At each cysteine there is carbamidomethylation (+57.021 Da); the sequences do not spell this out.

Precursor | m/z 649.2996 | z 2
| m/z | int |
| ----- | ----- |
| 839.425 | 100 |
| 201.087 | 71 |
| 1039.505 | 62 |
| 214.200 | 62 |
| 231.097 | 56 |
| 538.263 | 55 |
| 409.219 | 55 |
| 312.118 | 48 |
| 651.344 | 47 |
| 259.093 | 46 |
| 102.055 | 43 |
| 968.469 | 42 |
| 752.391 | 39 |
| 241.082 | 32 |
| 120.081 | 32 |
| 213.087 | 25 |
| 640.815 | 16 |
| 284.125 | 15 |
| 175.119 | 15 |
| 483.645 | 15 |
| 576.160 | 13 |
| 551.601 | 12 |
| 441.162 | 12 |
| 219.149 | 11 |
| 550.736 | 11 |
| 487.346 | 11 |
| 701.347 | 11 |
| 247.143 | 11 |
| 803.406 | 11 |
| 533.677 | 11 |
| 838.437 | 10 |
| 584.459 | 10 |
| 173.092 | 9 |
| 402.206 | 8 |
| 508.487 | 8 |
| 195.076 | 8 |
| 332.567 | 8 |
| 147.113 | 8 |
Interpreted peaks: 175.119 [y1], 409.219 [y3], 538.263 [y4], 651.344 [y5], 752.391 [y6], 839.425 [y7], 968.469 [y8], 1039.505 [y9], 259.093 [b2], 241.082 [b2-H2O], 312.118 [b3-H2O], 441.162 [b4-H2O], 102.055 [a1], 231.097 [a2], 173.092 [internal-EA-CO], 201.087 [internal-EA], 120.081 [immonium F]
Proposed sequence: EEAESTLQ[+0.9840]SFR, high
Precursor mass error: +1.0 ppm
Bonds covered: 8 of 10
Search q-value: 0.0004
Protein's organism: Mus musculus
Precursor neutral mass: 1296.585 Da
Stretches of unproven order: S9-F10

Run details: The sample under study is from Mus musculus. The sample: strain: mHippoE-2; material: hippocampal cell line lysate; extract: RNA pulldown, streptavidin-agarose, biotin elution. The proteins underwent trypsin digestion. The mass spectrometer used for acquisition was Q Exactive HF.